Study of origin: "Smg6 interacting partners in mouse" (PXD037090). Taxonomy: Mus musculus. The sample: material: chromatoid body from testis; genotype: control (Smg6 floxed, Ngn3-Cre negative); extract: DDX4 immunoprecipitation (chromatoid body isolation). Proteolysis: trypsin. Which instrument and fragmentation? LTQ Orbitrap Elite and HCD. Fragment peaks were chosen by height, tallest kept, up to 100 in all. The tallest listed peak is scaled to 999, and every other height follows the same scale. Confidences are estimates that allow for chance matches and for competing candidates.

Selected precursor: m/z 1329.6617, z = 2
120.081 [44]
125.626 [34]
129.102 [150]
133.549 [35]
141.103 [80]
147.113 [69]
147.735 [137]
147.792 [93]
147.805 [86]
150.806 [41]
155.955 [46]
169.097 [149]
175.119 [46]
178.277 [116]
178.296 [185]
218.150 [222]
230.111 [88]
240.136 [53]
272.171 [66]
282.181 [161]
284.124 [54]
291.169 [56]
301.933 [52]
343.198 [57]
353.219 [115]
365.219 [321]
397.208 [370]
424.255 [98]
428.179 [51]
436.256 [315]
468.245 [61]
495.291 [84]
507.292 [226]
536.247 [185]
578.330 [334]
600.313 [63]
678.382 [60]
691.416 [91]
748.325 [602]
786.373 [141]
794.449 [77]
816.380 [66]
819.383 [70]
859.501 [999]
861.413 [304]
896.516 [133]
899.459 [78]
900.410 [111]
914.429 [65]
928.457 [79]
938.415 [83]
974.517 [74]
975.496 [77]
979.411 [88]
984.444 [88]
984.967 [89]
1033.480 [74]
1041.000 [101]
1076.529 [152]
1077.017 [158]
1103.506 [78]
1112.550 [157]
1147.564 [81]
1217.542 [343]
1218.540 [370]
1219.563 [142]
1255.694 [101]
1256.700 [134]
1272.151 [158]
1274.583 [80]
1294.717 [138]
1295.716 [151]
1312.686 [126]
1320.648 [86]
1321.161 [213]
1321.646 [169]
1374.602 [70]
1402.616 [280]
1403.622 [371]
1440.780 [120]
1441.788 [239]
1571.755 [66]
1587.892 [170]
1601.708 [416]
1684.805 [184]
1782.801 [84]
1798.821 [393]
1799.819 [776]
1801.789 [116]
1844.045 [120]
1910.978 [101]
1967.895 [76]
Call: DYTRPDLPSGDGQ[Deamidated]PALDPAIAAAFAK (moderate, 65%); else anything else (very low, 35%)
Neutral mass: 2657.309 Da
Peak annotations:
ion	m/z
imm F	120.081
y1-H2O	129.102
internal PA-CO	141.103
y1	147.113
internal PA	169.097
y2	218.150
internal PAL	282.181
internal GQ[Deamidated]P	284.124
internal PAIA	353.219
y3	365.219
internal PALD	397.208
internal PAIAA	424.255
y4	436.256
internal PAIAAA	495.291
y5	507.292
b4	536.247
y6	578.330
y7	691.416
b6	748.325
y9	859.501
b7	861.413
y19 2+	899.459
b17 2+	900.410
y10	974.517
b19 2+	984.444
b20 2+	1041.000
b21 2+	1076.529
b22-NH3 2+	1103.506
b23 2+	1147.564
b11	1217.542
b11 13C	1218.540
y13	1255.694
y13 13C	1256.700
y25 2+	1272.151
b12	1274.583
precursor-H2O 2+	1320.648
precursor-NH3 2+	1321.161
b13	1403.622
y15	1441.788
b16	1684.805
b17-NH3	1782.801
b17	1799.819
y20	1910.978
b19	1967.895